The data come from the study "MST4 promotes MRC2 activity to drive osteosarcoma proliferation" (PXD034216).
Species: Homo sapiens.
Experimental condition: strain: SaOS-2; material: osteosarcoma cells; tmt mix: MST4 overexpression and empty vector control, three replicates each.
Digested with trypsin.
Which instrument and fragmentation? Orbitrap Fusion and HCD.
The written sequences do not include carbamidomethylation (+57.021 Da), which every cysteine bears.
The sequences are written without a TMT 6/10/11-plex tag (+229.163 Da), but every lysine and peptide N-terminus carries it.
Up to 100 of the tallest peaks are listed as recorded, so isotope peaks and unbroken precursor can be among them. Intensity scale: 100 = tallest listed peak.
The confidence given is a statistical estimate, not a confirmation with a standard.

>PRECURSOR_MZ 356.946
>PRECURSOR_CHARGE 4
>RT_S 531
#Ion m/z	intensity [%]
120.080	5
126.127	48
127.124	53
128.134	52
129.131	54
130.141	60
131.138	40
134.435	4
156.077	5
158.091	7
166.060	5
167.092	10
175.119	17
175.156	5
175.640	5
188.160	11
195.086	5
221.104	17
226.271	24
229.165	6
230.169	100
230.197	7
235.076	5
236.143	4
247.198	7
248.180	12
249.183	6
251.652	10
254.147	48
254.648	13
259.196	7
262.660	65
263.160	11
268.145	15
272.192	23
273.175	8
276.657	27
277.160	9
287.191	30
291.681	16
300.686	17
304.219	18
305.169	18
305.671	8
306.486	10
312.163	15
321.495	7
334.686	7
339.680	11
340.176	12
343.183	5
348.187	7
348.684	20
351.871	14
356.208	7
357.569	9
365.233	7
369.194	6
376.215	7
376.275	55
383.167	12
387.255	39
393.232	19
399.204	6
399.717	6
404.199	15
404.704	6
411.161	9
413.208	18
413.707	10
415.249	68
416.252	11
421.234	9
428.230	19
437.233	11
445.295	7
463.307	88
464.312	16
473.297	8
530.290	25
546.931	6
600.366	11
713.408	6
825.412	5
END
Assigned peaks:
y1: 376.275
y2: 463.307
y3: 600.366
y3^2+: 300.686
y6^2+: 437.233
b1: 287.191
b2: 415.249
b3^2+: 276.657
b4^2+: 305.169
b5^2+: 348.684
b6: 825.412
b6^2+: 413.208
b7^3+: 321.495
y2-18: 445.295
y3-18^2+: 291.681
y5-18^2+: 399.717
y6-18^2+: 428.230
b3-17^2+: 268.145
b5-18^2+: 339.680
b6-18^2+: 404.199
a1: 259.196
a2: 387.255
int. HG-28: 167.092
int. HG: 195.086
int. HGSE: 411.161
whole tag: 230.169
reporter: 126.127
reporter: 127.124
reporter: 128.134
reporter: 129.131
reporter: 130.141
reporter: 131.138
b3^2+ 13C: 277.160
b4^2+ 13C: 305.671
b6-18^2+ 13C: 404.704
b6^2+ 13C: 413.707
b2 13C: 416.252
y2 13C: 464.312
Best match: GQHGSEHSK [0.99]
Modifications: only the fixed ones | Theoretical neutral mass: 1423.7574 Da | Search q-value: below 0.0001 | Protein match: AF4/FMR2 family member 4 (AFF4, Q9UHB7) | Location: 167-175 | Protein's organism: Homo sapiens | Neutral mass: 1423.755 Da | Residues the ladder does not order: none